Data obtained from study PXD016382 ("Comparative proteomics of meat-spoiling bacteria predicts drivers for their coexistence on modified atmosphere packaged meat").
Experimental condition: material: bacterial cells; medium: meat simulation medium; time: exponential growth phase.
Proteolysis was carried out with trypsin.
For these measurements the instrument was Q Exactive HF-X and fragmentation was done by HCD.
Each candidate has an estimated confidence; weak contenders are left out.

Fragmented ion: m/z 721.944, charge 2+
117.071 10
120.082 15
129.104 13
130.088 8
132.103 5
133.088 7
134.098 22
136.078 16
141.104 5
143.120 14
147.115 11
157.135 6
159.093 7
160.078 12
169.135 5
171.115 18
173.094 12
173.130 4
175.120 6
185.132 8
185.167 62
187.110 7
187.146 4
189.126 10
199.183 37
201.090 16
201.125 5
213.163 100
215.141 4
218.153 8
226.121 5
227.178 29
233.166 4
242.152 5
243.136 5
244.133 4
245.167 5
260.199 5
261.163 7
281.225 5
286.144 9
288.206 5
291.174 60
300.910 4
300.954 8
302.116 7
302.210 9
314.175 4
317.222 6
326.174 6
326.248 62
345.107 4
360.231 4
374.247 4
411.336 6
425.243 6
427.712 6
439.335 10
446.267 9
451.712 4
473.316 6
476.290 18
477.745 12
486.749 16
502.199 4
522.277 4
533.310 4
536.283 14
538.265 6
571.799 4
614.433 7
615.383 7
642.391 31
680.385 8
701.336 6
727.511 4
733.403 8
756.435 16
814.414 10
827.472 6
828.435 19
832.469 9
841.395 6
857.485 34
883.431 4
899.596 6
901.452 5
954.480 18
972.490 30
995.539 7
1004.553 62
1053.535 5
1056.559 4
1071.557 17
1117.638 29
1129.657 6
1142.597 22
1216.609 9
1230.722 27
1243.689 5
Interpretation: VILLFTNPVEVAK
Conf.: 99%
Intensity explained: 41%
Backbone bonds with an ion: 10 of 12
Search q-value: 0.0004
Precursor neutral mass: 1441.873 Da
Peak identities: {"F immonium": 120.082, "y1-H2O": 129.104, "y1-NH3": 130.088, "y1": 147.115, "a2": 185.167, "y2-NH3": 201.125, "b2": 213.163, "y2": 218.153, "y3": 317.222, "internal-PVE": 326.174, "b3": 326.248, "internal-LLF": 374.247, "a4": 411.336, "internal-PVEV": 425.243, "b4": 439.335, "y4": 446.267, "y6": 642.391, "y7": 756.435, "y8": 857.485, "y9": 1004.553, "y10": 1117.638, "y11": 1230.722}